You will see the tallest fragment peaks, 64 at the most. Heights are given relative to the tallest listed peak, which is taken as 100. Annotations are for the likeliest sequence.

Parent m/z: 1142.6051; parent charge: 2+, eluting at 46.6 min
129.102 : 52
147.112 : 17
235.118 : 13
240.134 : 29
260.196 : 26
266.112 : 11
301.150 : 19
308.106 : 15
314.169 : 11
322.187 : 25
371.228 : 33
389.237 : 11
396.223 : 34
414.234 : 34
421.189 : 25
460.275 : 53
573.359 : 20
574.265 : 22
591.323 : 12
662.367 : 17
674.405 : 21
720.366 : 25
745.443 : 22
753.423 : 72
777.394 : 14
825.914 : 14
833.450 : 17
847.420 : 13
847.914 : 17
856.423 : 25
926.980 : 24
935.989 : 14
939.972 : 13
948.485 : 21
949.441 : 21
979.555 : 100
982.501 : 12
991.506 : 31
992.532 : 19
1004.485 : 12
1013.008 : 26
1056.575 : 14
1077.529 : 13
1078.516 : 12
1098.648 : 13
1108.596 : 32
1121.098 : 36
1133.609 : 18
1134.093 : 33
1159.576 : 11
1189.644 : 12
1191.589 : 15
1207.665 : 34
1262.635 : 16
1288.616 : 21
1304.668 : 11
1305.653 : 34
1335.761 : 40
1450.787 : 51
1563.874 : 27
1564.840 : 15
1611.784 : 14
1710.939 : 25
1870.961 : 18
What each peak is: [(147.11, "y1 +K"), (260.20, "y2 +I"), (389.24, "y3 +E"), (460.28, "y4 +A"), (573.36, "y5 +I"), (674.41, "y6 +T"), (745.44, "y7 +A"), (979.56, "y9 +PH"), (1108.60, "y10 +E"), (1207.67, "y11 +V"), (1335.76, "y12 +K"), (1450.79, "y13 +D"), (1563.87, "y14 +L"), (1710.94, "y15 +F"), (1870.96, "y16 +C[+57.0215]"), (935.99, "y16 2+"), (992.53, "y17 2+ +L"), (1056.58, "y18 2+ +K"), (301.15, "b2 +[+43.0058]-EK"), (414.23, "b3 +L"), (574.27, "b4 +C[+57.0215]"), (949.44, "b7 +FLD"), (1077.53, "b8 +K"), (1305.65, "b10 +VE"), (856.42, "b14 2+"), (948.49, "b16 2+ +IA"), (1013.01, "b17 2+ +E"), (129.10, "y1-H2O"), (371.23, "y3-H2O"), (1189.64, "y11-H2O"), (926.98, "y16-H2O 2+"), (396.22, "b3-H2O"), (1159.58, "b9-NH3"), (1288.62, "b10-NH3"), (847.42, "b14-H2O 2+"), (847.91, "b14-NH3 2+"), (939.97, "b16-NH3 2+"), (1004.49, "b17-NH3 2+"), (1134.09, "parent-NH3 2+"), (235.12, "internal PH"), (308.11, "internal C[+57.0215]F"), (314.17, "internal IAE"), (421.19, "internal LC[+57.0215]F"), (591.32, "internal PHATIA")]
Call: [+43.0058]-EKLC[+57.0215]FLDKVEPHATIAEIK
Estimated probability: 99%
Competing matches: none in contention
Mods: carbamylation on the N-terminus and carbamidomethylation on C4; Calculated mass: 2283.1933 Da; Error: +1.0 ppm; Matched intensity: 73%; Source protein: Very-long-chain enoyl-CoA reductase (TECR, Q9NZ01); Protein positions: 15-33; Taxon: Homo sapiens; Neutral mass: 2283.196 Da; Stretches of unproven order: P11-H12

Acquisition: organism=Homo sapiens. Recorded for this sample: clinical group: histologically normal; time: fetal; material: testis; extract: basic reversed-phase peptide fractionation; method: basic reversed-phase fractionation, LTQ Orbitrap Elite; fraction: 09. The digesting enzyme was trypsin. Tandem mass spectra were obtained by HCD.